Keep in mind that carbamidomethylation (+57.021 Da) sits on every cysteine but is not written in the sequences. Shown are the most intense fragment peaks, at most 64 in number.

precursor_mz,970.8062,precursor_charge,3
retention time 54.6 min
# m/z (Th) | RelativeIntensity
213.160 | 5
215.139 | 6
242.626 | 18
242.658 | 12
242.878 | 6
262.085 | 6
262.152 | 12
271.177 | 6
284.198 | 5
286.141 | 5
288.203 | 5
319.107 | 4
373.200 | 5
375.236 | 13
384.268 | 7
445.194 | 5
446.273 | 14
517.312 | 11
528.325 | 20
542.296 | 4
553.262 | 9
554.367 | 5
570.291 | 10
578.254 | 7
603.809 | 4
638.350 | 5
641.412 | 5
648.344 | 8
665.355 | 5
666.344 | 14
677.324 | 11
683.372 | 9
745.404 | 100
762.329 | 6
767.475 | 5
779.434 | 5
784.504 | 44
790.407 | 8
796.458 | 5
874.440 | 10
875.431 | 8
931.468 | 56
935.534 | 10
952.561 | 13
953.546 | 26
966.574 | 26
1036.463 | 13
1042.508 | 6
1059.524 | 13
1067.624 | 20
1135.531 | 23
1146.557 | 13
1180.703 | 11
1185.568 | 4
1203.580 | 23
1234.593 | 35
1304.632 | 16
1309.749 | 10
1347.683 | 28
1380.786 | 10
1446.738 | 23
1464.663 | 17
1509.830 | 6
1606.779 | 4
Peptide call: TLDDLPDHEVVLVCTGSQGEPMAALSR
Assignment confidence: 99%
PTMs: only the fixed ones; Error: +2.4 ppm; Explained intensity: 57%; Bond coverage: 19 of 26; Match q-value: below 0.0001
Explained peaks:
  213.160 VL internal
  215.139 b2+
  262.085 CT internal
  262.152 y2+
  319.107 CTG internal
  373.200 y7++
  375.236 y3+
  445.194 b4+
  446.273 y4+
  517.312 y5+
  578.254 PDHEV internal
  648.344 y6+
  677.324 PDHEVV internal
  745.404 y7+
  874.440 y8+
  931.468 y9+
  1036.463 b9+
  1042.508 y10-NH3+
  1059.524 y10+
  1135.531 b10+
  1146.557 y11+
  1185.568 y12-H2O+
  1203.580 y12+
  1234.593 b11+
  1304.632 y13+
  1347.683 b12+
  1446.738 b13+
  1464.663 y14+
  1606.779 b14+

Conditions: The sample under study is from Streptomyces peucetius subsp. caesius. Peptides were produced with trypsin as the protease. Recorded with HCD fragmentation (instrument: Q Exactive HF).